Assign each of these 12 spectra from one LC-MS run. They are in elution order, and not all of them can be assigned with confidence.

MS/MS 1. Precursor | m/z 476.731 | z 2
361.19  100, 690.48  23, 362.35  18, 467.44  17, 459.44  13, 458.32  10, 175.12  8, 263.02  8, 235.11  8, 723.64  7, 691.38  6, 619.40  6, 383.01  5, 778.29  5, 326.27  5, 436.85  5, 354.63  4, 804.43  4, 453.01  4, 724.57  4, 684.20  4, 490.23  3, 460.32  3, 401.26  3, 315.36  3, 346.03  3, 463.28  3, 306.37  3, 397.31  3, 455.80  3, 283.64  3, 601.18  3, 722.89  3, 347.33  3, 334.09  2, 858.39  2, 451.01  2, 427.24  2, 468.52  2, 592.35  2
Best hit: SVC[+71.0371]ETVLM
Confidence: very weak
Assignments: y(2) +LM (263.02) | y(4) +TV (463.28) | y(5) +E (592.35) | b(3) +SVC[+71.0371] (361.19) | b(4) +E (490.23) | b(6) +TV (690.48) | prec-H2O 2+ (467.44) | b(6) iso1 (691.38)

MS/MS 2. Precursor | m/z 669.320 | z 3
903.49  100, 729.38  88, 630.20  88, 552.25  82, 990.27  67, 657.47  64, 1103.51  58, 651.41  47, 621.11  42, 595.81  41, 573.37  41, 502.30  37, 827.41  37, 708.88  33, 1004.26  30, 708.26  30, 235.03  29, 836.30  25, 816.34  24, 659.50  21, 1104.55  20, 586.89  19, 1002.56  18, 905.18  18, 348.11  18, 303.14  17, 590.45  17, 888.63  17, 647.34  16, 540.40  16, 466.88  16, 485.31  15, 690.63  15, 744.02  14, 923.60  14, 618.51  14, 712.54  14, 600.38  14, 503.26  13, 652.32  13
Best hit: EFQDAGEQVVSSPADVAEK
Confidence: strong
Chemical formula: C85H132N22O34; Calculated mass: 2004.9276 Da
Assignments: y(7) (729.38) | y(8) +S (816.34) | y(9) +S (903.49) | y(10) +V (1002.56) | y(14) 2+ (708.26) | y(15) 2+ +A (744.02) | b(10) (1103.51) | b(10) 2+ (552.25) | b(11) 2+ +S (595.81) | b(11)-H2O 2+ (586.89) | b(12)-H2O 2+ or b(6)-H2O (630.20) | b(10) iso1 (1104.55)

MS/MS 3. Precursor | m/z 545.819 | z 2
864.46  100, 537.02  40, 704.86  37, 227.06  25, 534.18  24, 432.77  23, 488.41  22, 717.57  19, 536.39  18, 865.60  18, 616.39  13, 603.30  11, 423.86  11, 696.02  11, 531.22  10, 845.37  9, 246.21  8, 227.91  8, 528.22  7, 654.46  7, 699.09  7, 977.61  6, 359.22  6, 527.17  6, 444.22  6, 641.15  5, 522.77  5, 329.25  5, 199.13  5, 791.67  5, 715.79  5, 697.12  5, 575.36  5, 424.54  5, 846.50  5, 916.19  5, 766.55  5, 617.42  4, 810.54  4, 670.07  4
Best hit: ILFTQELAR
Confidence: very strong
Chemical formula: C50H83N13O14; Calculated mass: 1089.6182 Da; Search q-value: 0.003; Cleavage: one end was not made by the enzyme
Assignments: y(2) +AR (246.21) | y(3) +L (359.22) | y(4) +E (488.41) | y(5) +Q (616.39) | y(6) +T (717.57) | y(7) +F (864.46) | y(7) 2+ (432.77) | y(8) +L (977.61) | b(2) +IL (227.06) | b(5) +FTQ (603.30) | b(7) +EL (845.37) | y(7)-H2O 2+ (423.86) | a(2) (199.13) | a(5) (575.36) | prec-H2O 2+ (537.02) | y(5) iso1 (617.42) | y(7) iso1 (865.60)

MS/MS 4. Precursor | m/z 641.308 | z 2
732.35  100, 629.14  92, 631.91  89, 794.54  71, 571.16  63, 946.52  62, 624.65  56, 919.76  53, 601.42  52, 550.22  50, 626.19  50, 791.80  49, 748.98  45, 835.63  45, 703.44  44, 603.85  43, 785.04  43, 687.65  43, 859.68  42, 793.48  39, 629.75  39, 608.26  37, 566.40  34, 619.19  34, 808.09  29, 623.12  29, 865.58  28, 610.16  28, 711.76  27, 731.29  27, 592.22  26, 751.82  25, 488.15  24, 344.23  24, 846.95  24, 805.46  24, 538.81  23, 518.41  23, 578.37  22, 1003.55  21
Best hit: ETSGLMLDVGPY
Confidence: very strong
Chemical formula: C56H88N12O20S; Calculated mass: 1280.5959 Da; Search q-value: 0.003; Cleavage: one end was not made by the enzyme
Assignments: y(5) (550.22) | y(7) +ML (794.54) | b(5) (488.15) | b(6) +M (619.19) | b(7) +L (732.35) | b(9) +DV (946.52) | b(10) +G (1003.55)

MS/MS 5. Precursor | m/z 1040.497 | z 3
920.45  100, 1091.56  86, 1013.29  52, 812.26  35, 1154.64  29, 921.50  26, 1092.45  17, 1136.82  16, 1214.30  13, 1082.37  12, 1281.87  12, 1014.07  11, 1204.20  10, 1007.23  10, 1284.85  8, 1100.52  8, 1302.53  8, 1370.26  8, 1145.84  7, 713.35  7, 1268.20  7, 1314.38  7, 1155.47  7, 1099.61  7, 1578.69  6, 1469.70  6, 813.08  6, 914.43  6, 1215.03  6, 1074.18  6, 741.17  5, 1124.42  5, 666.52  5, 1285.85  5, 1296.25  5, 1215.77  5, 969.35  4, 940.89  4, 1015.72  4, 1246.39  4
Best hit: SYIEGYVPSQADVAVFEAVSSPPPADLC[+71.0371]H
Confidence: strong
Assignments: y(8) (920.45) | y(9) +S (1007.23) | y(22) 2+ (1154.64) | y(23) 2+ +V (1204.20) | y(25) 2+ +GY (1314.38) | b(6) (713.35) | b(7) +V (812.26) | b(10) +PSQ (1124.42) | b(19) 2+ (1013.29) | b(21) 2+ +SS (1100.52) | b(25) 2+ (1281.87) | b(21)-H2O 2+ (1091.56) | b(7) iso1 (813.08) | y(8) iso1 (921.50)

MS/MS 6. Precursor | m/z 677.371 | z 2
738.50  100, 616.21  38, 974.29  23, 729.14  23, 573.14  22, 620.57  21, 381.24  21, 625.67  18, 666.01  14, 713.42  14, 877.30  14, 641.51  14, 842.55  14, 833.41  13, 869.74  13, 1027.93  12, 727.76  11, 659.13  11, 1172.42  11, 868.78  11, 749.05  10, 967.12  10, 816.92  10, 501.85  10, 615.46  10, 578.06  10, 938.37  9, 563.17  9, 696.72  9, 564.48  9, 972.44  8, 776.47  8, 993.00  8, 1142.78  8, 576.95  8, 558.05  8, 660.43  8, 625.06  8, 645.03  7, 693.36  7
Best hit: IISPTLLAEYAY
Confidence: moderate
Assignments: y(5) (616.21) | y(6) +L (729.14) | y(7) +L (842.55) | b(7) (738.50) | b(9) +AE (938.37)

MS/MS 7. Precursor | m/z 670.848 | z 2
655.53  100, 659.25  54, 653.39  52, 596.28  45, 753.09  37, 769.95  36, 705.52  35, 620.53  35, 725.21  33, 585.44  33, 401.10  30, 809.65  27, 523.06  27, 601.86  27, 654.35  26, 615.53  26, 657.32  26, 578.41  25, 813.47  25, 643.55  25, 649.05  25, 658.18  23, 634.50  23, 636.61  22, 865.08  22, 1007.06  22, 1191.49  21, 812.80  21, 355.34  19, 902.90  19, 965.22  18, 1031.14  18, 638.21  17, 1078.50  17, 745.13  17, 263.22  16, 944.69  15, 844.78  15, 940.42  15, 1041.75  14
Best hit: SVDVTNTTFLLM
Confidence: moderate
Assignments: y(2) +LM (263.22) | y(4) +FL (523.06) | y(6) +TT (725.21) | y(8) +TN (940.42) | b(4) (401.10) | b(9) (965.22) | b(10) +L (1078.50) | b(11) +L (1191.49)

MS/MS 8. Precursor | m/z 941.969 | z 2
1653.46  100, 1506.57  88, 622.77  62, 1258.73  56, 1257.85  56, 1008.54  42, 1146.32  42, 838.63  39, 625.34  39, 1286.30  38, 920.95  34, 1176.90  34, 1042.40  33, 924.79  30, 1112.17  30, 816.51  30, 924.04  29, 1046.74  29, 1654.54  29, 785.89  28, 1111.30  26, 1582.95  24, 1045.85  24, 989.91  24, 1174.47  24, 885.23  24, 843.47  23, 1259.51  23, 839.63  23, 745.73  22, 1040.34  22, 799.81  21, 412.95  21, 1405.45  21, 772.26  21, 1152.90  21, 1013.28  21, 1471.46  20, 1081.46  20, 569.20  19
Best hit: ALDLPSSGEGLAFFTFPN
Confidence: very strong
Chemical formula: C88H127N19O27; Calculated mass: 1881.9149 Da; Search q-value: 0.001; Cleavage: one end was not made by the enzyme
Assignments: y(5) (625.34) | y(6) +F (772.26) | y(7) +A (843.47) | y(9) +GL (1013.28) | y(12) +SGE (1286.30) | b(4) (412.95) | b(11) (1040.34) | b(12) +A (1111.30) | b(14) +FF (1405.45) | b(15) +T (1506.57) | b(16) +F (1653.46) | a(6) (569.20) | b(16) iso1 (1654.54)

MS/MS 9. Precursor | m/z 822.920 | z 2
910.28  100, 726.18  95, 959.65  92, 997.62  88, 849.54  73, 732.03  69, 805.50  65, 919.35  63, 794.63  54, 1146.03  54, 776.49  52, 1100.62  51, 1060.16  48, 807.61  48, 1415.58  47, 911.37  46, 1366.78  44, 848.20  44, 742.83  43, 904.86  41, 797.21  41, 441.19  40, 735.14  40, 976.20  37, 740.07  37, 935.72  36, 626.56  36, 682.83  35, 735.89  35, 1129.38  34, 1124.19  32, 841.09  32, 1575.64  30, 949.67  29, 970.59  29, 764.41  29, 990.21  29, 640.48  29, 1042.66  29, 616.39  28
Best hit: GATSAEAFLAAGYGVLF
Confidence: weak
Assignments: y(7) (726.18) | y(8) +A (797.21) | y(9) +L (910.28) | y(14) (1415.58) | b(8) (735.14) | b(9) +L (848.20) | b(10) +A (919.35) | b(11) +A (990.21) | y(9) iso1 (911.37)

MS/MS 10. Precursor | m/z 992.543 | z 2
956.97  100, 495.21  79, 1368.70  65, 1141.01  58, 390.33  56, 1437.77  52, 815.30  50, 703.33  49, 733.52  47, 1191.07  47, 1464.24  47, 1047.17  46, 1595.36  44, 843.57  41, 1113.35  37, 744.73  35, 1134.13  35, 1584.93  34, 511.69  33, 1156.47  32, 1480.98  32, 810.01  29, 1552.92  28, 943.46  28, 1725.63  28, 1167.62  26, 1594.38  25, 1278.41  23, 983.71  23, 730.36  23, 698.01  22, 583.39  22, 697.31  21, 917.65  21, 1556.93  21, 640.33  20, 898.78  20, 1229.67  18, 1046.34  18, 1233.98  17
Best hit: TAEEVAGGIEAIVQLINTR
Confidence: moderate
Assignments: y(3) +NTR (390.33) | y(6) +QLI (744.73) | y(7) +V (843.57) | y(10) +EAI (1156.47) | b(14) (1368.70) | b(6)-H2O (583.39) | b(7)-H2O (640.33) | b(8)-H2O (697.31) | prec-H2O 2+ (983.71)

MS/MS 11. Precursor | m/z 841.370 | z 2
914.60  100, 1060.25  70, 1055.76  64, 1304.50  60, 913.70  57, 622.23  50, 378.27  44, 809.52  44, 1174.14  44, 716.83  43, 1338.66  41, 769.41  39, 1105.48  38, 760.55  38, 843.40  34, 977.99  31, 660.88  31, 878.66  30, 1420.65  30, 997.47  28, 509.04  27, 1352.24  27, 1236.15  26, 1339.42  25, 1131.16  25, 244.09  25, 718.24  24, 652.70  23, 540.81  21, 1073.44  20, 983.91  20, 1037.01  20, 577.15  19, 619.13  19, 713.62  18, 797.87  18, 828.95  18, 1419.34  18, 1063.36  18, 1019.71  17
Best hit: DVEPEDPMFLMDPF
Confidence: very strong
Chemical formula: C76H108N14O25S2; Calculated mass: 1680.7051 Da; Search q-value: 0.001; Cleavage: one end was not made by the enzyme
Assignments: y(3) +DPF (378.27) | y(4) +M (509.04) | y(5) +L (622.23) | y(6) +F (769.41) | y(8) +PM (997.47) | y(11) +PED (1338.66) | b(9) (1060.25) | b(11) +LM (1304.50)

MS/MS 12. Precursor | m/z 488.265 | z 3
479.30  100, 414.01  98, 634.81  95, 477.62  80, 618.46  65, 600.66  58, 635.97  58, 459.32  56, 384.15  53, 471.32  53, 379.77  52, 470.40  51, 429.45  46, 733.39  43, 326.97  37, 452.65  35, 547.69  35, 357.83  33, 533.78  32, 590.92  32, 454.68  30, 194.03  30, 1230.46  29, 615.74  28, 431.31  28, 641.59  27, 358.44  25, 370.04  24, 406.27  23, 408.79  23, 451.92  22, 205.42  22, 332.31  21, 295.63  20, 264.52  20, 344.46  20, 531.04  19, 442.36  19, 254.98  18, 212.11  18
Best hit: unassigned

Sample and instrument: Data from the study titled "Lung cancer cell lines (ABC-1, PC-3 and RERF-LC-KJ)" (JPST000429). The sample comes from Homo sapiens. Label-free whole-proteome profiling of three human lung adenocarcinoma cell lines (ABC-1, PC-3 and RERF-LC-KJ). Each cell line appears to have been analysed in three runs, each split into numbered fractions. Conditions of this sample: strain: ABC-1; material: cells; health: lung adenocarcinoma. The digestion used trypsin. Mass spectrometer LTQ Orbitrap, fragmentation CID. The fragment scans are low resolution (about ±0.5 m/z).